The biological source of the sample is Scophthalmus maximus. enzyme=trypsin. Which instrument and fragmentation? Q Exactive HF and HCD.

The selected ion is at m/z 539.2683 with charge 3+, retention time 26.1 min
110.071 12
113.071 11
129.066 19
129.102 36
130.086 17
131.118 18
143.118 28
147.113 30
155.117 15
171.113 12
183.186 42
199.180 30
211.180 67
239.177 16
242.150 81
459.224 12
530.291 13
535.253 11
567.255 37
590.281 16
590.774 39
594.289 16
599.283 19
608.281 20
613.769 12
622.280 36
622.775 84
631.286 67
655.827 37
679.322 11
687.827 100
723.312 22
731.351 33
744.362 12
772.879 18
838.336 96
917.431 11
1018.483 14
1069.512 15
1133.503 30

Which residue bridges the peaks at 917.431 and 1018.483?
The distance between the peaks is 101.052, which fits the residue mass of threonine (T), 101.048.

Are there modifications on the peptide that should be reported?
Yes, list oxidation on M10.

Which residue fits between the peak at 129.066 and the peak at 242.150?
The gap comes to 113.084. The residue that fits is leucine or isoleucine (L/I), residue mass 113.084.

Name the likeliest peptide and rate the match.
AGIIQDTWHM[+15.9949]ATQK - confident, 99%

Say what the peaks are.
imm. H at 110.071 | b_2 at 129.066 | y_1-H2O at 129.102 | y_1-NH3 at 130.086 | internal GI-CO at 143.118 | y_1 at 147.113 | internal GI at 171.113 | b_3 at 242.150 | y_7^2 at 459.224 | y_5-CH4SO at 530.291 | y_9-CH4SO^2 at 535.253 | y_9^2 at 567.255 | y_5 at 594.289 | y_10-CH4SO^2 at 599.283 | y_10-H2O^2 at 622.280 | y_10-NH3^2 at 622.775 | y_10^2 at 631.286 | y_11-CH4SO^2 at 655.827 | y_11^2 at 687.827 | y_6 at 731.351 | y_12^2 at 744.362 | y_13^2 at 772.879 | y_7 at 917.431 | y_8 at 1018.483 | y_9-CH4SO at 1069.512 | y_9 at 1133.503

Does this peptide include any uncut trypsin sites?
The peptide contains none.

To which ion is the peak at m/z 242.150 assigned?
The ion observed at m/z 242.150 is b_3. It represents the first 3 residues (AGI), charge 1+.